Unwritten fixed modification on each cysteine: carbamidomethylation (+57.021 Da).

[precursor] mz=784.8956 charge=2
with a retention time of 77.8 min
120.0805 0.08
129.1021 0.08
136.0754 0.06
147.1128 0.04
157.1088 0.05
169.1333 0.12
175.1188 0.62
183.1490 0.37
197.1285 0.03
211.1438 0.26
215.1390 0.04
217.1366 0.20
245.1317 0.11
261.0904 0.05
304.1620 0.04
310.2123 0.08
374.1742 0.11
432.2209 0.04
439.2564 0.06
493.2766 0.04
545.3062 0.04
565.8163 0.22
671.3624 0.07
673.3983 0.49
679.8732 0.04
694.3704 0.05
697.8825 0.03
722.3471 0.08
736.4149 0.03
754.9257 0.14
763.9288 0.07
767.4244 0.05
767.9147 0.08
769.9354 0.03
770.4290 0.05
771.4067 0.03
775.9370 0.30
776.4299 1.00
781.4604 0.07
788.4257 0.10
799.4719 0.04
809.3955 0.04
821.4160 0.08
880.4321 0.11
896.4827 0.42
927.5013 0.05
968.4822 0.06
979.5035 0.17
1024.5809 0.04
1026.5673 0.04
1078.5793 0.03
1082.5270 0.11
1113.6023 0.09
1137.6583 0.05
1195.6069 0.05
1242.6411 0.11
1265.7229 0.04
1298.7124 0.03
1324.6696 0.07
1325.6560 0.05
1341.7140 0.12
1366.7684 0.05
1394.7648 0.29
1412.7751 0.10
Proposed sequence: IMEINFVNDAQFK (confidence 90%)
PTMs: none; Elemental formula: C71H109N17O21S; Order not shown by the fragments: I1-M2, N8-D9, A10-F12
Identified fragments:
217.1366 → a2
245.1317 → b2
1082.5270 → y9
374.1742 → b3
129.1021 → y1-H2O
821.4160 → y7
722.3471 → y6
120.0805 → immonium F
968.4822 → y8
1195.6069 → y10
147.1128 → y1
493.2766 → y4
Further peaks fit a co-eluting peptide: MDQNVVADVCIFR (2+), giving y1 175.1188, y5 694.3704, y6 809.3955, y7 880.4321, y8 979.5035

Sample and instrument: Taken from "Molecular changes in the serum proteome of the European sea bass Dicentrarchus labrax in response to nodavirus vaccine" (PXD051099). Source species: Dicentrarchus labrax. Sample details: material: blood serum. The enzyme used for digestion was trypsin. Data were collected on Orbitrap Exploris 480.